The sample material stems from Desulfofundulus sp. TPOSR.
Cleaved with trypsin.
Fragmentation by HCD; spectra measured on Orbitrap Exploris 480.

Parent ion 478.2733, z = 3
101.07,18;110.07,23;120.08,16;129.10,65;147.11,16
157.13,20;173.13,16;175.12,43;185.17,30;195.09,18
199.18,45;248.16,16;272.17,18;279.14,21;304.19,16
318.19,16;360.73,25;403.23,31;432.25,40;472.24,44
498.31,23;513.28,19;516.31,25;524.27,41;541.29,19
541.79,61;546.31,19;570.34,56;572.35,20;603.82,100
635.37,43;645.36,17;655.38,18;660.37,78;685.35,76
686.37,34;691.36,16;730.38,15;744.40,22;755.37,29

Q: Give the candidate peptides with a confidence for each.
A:
1) LIDRHIDALNPR (0.99)

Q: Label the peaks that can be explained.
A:
ion	m/z
y1	175.12
y2	272.17
y5	570.34
y6	685.35
y9²⁺	546.31
y10²⁺	603.82
y11²⁺	660.37
b4	498.31
b5	635.37
b5²⁺	318.19
b7²⁺	432.25
a2	199.18
immonium H	110.07